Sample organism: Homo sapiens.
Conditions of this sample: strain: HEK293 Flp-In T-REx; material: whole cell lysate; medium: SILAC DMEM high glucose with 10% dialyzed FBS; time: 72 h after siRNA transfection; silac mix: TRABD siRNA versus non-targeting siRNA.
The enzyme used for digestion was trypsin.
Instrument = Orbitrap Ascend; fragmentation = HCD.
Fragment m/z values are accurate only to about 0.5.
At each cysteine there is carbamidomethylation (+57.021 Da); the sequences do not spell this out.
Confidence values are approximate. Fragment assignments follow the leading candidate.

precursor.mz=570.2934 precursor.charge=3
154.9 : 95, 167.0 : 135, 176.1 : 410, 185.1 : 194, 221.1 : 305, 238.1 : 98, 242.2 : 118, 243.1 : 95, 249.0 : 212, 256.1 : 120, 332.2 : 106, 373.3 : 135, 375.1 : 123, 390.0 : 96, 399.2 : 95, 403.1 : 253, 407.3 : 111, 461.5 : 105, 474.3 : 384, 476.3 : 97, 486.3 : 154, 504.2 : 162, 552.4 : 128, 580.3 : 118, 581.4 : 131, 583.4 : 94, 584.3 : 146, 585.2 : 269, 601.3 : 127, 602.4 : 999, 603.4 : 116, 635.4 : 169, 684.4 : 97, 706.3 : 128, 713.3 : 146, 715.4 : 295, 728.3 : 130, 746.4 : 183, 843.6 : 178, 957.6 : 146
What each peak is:
185.1	y_1
332.2	y_2
474.3	y_4
602.4	y_5
715.4	y_6
843.6	y_7
957.6	y_8
249.0	b_2
504.2	b_5
584.3	y_5-18
585.2	y_5-17
221.1	a_2
403.1	b_4 or y_3
Top candidate: FTPGTFTNQIQAAFR[Label:13C(6)15N(4)]
Conf.: near certain
PTMs: a heavy SILAC label on R15
Error: -1.4 ppm
Matched intensity: 51%
Backbone bonds with an ion: 9 of 14
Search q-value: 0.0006
Source protein: Small ribosomal subunit protein uS2 (RPSA, P08865)
Location: 103-117
Order not shown by the fragments: F1-T2, P3-T5, F6-T7